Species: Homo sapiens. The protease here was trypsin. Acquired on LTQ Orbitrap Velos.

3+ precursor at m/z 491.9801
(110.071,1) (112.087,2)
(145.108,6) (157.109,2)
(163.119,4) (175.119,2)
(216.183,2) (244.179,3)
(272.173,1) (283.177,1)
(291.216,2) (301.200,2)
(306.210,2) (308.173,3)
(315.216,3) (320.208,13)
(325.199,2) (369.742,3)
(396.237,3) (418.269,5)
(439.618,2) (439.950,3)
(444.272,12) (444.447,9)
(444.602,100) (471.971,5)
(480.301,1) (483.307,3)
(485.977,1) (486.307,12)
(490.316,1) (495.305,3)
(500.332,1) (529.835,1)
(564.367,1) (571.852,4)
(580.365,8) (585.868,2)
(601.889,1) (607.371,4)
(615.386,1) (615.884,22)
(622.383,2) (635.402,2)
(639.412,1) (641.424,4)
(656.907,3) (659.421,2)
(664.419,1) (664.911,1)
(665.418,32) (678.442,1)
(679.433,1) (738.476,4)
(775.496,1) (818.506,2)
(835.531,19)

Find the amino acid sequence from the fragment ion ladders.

The precursor appears at m/z 491.9801 with charge 3+; its neutral mass is 1472.918 Da.

y series, reading in from the C-terminus, initial value water plus a proton (19.018):
y1 175.119: +156.101 = R
y2 272.173: +97.054 = P
y4 641.424: +369.251 = a gap that fits K(+144.10) + P (order open)
y5 738.476: +97.052 = P
y6 835.531: +97.055 = P
The whole peptide (MH+) lies 638.39 above the last y ion, matching a gap of unknown composition

From a start of one proton (1.007), the b ions read from the N-terminal end:
b1 244.179: +243.172 = V with the terminal +144.10
b2 315.216: +71.037 = A
b4 483.307: +168.091 = a gap that fits A + P (order open)
b5 639.412: +156.105 = R

Result: [+144.1021]-VA[gap 168.091]RPP[gap 369.251]PR, incomplete where a mass is shown.

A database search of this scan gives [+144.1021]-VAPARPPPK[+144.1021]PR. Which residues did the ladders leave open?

PA accounts for the 168.091 gap (calc. 168.090).
PK[+144.1021] accounts for the 369.251 gap (calc. 369.250).
Total: 1472.918 Da calculated, 1472.918 Da from the precursor.

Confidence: 99%
Identified fragments: y10++ at 615.884; y6+ at 835.531; b5++ at 320.208; precursor-NH3+++ at 486.307; y9++ at 580.365; tag ion at 145.108; y6++ at 418.269; y9-NH3++ at 571.852; y4+ at 641.424; y5+ at 738.476; y10-NH3++ at 607.371; b4+ at 483.307; b2+ at 315.216; b1+ at 244.179; y5++ at 369.742; APAR internal at 396.237; a1+ at 216.183; b5-NH3+ at 622.383; PAR internal at 325.199; y1-H2O+ at 157.109; y1+ at 175.119; immonium R-NH3 at 112.087; y6-NH3+ at 818.506; y2+ at 272.173; precursor-H2O+++ at 485.977; b5+ at 639.412; b9++ at 601.889; PPPK[+144.1021] internal at 564.367